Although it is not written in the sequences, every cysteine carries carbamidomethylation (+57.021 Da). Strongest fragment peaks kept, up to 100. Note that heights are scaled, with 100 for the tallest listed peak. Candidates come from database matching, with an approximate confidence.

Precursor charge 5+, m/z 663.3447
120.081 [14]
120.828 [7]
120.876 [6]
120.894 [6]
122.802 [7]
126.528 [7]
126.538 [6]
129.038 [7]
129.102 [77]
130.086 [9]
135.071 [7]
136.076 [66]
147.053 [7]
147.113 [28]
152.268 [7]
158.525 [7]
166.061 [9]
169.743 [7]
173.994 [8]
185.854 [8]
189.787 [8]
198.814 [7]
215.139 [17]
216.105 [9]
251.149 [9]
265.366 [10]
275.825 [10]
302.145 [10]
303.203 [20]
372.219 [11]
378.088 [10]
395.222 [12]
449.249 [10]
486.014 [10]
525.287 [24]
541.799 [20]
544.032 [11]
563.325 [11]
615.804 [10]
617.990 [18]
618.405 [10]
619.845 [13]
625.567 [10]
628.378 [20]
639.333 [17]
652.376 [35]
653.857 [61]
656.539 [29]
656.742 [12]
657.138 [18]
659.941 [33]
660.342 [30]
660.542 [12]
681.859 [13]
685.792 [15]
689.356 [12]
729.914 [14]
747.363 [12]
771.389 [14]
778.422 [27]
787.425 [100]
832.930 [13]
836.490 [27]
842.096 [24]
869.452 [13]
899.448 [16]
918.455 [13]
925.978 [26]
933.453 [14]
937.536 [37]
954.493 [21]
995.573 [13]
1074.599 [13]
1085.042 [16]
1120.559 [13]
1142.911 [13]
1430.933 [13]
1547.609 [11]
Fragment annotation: y1-H2O at 129.10 | y1-NH3 at 130.09 | Imm-Y at 136.08 | y1 at 147.11 | y3 at 303.20 | b7²⁺ at 395.22 | b12³⁺ at 449.25 | b14³⁺ at 525.29 | b6 at 652.38 | prec-NH3⁵⁺ at 659.94 | b13²⁺ at 729.91 | b14-H2O²⁺ at 778.42 | b14²⁺ at 787.43 | y8 at 836.49 | y23³⁺ at 842.10 | b16²⁺ at 925.98 | b25³⁺ at 933.45 | y9 at 937.54 | y10 at 1074.60
Proposed peptide: EGRVPLHTLRADIDYNTSEAHTTYGVIGVK
Confidence: fairly high, 90%
Modified residues: none; Molecular formula: C145H230N42O47; Explained intensity: 44%; Backbone bonds with an ion: 12 of 29; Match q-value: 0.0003; Organism: Escherichia coli; Neutral mass: 3311.687 Da; Residues whose order the peaks leave open: E1-L6, T8-D12, Y15-N16, T17-A20, T23-G25, V26-I27, G28-V29

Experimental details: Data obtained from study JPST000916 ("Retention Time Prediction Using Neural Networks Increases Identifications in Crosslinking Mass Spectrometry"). The sample analysed here came from Escherichia coli. Conditions of this sample: material: Fanconi anaemia monoubiquitin ligase complex; extract: SCX fractionation; fraction: SCX 25 to 28. Digestion protease: trypsin. Mass spectrometer used: Q Exactive.